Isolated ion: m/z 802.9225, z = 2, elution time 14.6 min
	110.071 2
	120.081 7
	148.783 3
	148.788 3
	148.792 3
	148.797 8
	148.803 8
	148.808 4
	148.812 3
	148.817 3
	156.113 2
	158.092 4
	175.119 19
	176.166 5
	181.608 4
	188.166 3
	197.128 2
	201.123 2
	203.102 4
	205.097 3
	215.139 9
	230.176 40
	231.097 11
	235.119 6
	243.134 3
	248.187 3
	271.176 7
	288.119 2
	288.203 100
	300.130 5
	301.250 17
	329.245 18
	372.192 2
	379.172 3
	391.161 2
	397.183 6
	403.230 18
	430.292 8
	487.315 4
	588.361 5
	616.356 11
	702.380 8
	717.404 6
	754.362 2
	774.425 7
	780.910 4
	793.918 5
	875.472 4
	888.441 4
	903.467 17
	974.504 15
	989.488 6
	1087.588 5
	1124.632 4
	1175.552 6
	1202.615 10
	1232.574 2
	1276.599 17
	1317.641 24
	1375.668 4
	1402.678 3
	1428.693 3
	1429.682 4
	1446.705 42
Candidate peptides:
* [+229.1629]-VTGETGEAIDDLR | 99%
PTMs: a TMT 6/10/11-plex tag on the N-terminus
Elemental formula: C64[13C]4H114N17[15N]O26
Monoisotopic mass: 1603.8256 Da
Mass error: +3.0 ppm
Intensity explained: 63%
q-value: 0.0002
Source protein: UPF0149 protein YgfB (ygfB, P0A8C6)
Protein positions: 126-138
Species: Escherichia coli
Neutral mass: 1603.830 Da
Stretches of unproven order: none
Peak annotations:
- 158.092: y1-NH3
- 175.119: y1
- 203.102: ET-CO internal
- 231.097: ET internal
- 271.176: y2-NH3
- 288.119: TGE internal
- 288.203: y2
- 301.250: a1
- 329.245: b1
- 403.230: y3
- 430.292: b2
- 487.315: b3
- 588.361: a4
- 616.356: b4
- 702.380: y6
- 717.404: b5
- 774.425: b6
- 793.918: parent-H2O++
- 875.472: a7
- 888.441: y8
- 903.467: b7
- 974.504: b8
- 989.488: y9
- 1087.588: b9
- 1175.552: y11
- 1202.615: b10
- 1276.599: y12
- 1317.641: b11

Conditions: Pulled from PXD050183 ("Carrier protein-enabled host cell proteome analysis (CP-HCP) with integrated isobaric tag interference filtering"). Species sampled: Escherichia coli. Sample conditions: strain: DH5-alpha; material: cell lysate digest; medium: LB broth. Proteins were proteolysed with trypsin. The mass spectrometer used was Orbitrap Fusion, with HCD as the fragmentation method.